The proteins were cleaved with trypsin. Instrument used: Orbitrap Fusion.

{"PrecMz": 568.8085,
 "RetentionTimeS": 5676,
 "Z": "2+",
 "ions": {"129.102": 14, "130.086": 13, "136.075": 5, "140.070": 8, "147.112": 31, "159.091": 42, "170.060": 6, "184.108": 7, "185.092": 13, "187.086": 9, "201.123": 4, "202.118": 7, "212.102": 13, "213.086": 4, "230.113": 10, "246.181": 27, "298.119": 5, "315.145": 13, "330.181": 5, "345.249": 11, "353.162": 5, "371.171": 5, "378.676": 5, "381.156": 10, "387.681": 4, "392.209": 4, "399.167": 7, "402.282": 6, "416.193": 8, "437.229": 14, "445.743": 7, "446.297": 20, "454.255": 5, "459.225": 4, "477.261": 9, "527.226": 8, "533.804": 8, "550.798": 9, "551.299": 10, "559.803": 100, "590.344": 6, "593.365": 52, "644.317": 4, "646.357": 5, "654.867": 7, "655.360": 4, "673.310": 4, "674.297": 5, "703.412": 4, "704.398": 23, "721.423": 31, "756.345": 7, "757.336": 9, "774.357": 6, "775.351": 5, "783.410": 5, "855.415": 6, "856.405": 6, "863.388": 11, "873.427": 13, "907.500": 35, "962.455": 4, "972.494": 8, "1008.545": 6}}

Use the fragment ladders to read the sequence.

The precursor appears at m/z 568.8085 with charge 2+; its neutral mass is 1135.602 Da.

The y ions, taken from the C-terminus, build up from water plus a proton (19.018):
y1 147.112: +128.094 = K
y2 246.181: +99.069 = V
y3 345.249: +99.068 = V
y4 446.297: +101.048 = T
y5 593.365: +147.068 = F
y6 721.423: +128.058 = Q
y7 907.500: +186.077 = W
y8 1008.545: +101.045 = T
MH+ minus the last y ion: 128.06 = Q

Reading from the N-terminal end, the b series starts at a proton (1.007):
b2 230.113: +229.106 = possibly Q + T
b3 416.193: +186.080 = W

The peptide assignment is QTWQFTVVK, for which the calculated mass is 1135.603 Da.

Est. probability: 99%
Peak labels: y1-H2O+ 129.102 | y1-NH3+ 130.086 | y1+ 147.112 | W immonium 159.091 | int. TV 201.123 | a2+ 202.118 | b2-H2O+ 212.102 | b2-NH3+ 213.086 | b2+ 230.113 | y2+ 246.181 | int. WQ 315.145 | y3+ 345.249 | b3-NH3+ 399.167 | b3+ 416.193 | y7-NH3++ 445.743 | y4+ 446.297 | y7++ 454.255 | b4-NH3+ 527.226 | precursor-H2O++ 559.803 | y5+ 593.365 | b5-H2O+ 673.310 | b5-NH3+ 674.297 | y6-H2O+ 703.412 | y6-NH3+ 704.398 | y6+ 721.423 | b6-H2O+ 774.357 | b7-H2O+ 873.427 | y7+ 907.500 | b8-H2O+ 972.494 | y8+ 1008.545